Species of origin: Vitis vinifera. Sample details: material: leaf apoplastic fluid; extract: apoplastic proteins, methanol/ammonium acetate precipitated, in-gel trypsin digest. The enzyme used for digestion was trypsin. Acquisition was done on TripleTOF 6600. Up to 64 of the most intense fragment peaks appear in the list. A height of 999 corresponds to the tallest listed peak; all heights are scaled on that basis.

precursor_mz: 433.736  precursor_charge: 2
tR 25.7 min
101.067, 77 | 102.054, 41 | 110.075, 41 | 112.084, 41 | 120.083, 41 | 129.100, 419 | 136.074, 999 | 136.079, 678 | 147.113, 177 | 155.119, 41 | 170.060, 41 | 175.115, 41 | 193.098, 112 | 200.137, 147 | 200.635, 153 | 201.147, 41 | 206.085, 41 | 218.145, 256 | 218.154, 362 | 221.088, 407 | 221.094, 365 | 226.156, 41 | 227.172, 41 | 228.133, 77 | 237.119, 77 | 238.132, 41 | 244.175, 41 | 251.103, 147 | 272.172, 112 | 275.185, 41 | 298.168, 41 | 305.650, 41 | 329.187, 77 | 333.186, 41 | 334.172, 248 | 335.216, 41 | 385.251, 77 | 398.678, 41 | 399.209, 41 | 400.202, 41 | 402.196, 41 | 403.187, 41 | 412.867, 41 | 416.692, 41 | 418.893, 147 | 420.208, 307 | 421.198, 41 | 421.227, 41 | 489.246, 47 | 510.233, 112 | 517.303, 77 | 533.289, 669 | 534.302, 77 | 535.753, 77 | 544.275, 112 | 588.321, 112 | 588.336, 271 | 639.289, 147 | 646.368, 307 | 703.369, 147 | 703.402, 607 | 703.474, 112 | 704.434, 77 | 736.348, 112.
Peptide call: YGLISDAK
Estimated probability: 0.99
Modifications: none
Bond coverage: 7 of 7
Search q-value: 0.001
Order not fixed by the main ion series: none
Fragment annotation:
y1: 147.113
y2: 218.154
y3: 333.186
y4: 420.208
y5: 533.289
y6: 646.368
y7: 703.402
b2: 221.094
b3: 334.172
b5: 534.302
y1-H2O: 129.100
y2-H2O: 200.137
y4-H2O: 402.196
y4-NH3: 403.187
a2: 193.098
int. LI: 227.172
imm Y: 136.074